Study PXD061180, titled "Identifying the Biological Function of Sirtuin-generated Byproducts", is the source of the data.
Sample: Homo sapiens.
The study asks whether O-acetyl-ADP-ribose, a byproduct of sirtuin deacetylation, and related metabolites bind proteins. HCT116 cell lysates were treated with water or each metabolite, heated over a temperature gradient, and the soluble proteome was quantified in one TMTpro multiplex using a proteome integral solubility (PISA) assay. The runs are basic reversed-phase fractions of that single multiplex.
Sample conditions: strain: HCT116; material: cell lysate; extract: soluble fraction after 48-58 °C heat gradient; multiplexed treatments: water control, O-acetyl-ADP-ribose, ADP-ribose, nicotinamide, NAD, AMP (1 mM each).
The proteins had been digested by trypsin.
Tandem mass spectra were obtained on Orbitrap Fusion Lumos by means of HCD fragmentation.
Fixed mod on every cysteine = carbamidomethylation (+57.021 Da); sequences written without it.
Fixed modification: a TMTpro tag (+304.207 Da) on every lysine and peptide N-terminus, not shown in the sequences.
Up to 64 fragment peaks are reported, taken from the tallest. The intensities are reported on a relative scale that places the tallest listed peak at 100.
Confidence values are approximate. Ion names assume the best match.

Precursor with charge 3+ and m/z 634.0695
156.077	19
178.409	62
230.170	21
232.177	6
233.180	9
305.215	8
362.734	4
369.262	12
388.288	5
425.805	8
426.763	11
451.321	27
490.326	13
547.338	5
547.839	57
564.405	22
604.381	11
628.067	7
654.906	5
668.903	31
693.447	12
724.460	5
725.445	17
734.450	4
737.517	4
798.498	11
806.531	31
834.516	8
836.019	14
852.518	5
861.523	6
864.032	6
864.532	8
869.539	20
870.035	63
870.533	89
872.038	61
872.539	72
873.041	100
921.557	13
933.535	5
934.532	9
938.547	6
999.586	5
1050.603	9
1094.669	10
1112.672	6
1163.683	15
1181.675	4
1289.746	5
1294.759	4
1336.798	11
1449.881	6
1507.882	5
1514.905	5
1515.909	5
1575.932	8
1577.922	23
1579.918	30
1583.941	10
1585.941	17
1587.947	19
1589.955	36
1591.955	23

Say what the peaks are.
451.32 y1 +K; 564.41 y2 +L; 693.45 y3 +E; 806.53 y4 +L; 921.56 y5 +D; 1050.60 y6 +E; 1163.68 y7 +L; 737.52 b1 +K; 369.26 b1++; 425.81 b2++ +L; 490.33 b3++ +E; 1094.67 b4 +D; 547.84 b4++; 604.38 b5++ +L; 1336.80 b6 +E; 668.90 b6++; 1449.88 b7 +L; 725.45 b7++; 628.07 prec-H2O+++; 305.22 whole tag

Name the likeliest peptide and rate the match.
KLEDLELK
Estimated confidence: secure

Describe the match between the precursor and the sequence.
Calculation gives m/z 634.0694, hence an error of +0.2 ppm.

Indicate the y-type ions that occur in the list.
y1, y2, y3, y4, y5, y6 and y7.

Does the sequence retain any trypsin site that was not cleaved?
Cleavage did not occur after K1; the total is 1.